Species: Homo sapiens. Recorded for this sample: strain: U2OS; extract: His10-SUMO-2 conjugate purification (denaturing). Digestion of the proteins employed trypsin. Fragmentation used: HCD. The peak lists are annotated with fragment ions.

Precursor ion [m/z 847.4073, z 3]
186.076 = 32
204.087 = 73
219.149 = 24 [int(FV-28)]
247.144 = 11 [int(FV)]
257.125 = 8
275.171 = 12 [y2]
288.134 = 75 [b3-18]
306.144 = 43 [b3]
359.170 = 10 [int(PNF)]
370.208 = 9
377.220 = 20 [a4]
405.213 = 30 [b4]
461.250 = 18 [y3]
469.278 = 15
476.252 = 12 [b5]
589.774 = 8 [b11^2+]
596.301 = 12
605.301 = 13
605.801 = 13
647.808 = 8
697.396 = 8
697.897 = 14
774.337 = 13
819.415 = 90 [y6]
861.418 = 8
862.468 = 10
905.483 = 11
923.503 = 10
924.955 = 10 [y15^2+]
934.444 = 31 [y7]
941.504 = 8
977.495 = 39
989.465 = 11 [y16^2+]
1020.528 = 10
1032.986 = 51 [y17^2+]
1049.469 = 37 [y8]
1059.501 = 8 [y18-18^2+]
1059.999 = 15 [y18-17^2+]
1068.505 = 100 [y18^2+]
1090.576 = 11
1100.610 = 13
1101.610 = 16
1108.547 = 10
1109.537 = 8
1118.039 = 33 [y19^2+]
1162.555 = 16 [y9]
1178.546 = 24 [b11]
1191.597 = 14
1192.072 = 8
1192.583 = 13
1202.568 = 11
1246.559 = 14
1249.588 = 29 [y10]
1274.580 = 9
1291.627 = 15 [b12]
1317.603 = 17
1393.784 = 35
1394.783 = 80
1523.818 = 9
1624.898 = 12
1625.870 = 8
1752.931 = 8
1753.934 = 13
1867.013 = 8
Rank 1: ASFVASENRTDISLDDPNFWQK 99%
Modified residues: none | Monoisotopic mass: 2539.1979 Da | Intensity explained: 54% | Bond coverage: 13 of 21 | From protein: Chromodomain-helicase-DNA-binding protein 8 (CHD8, Q9HCK8) | Protein positions: 1355-1376 | Measured neutral mass: 2539.200 Da | Stretches of unproven order: A1-F3, N8-D11, P17-F19, Q21-K22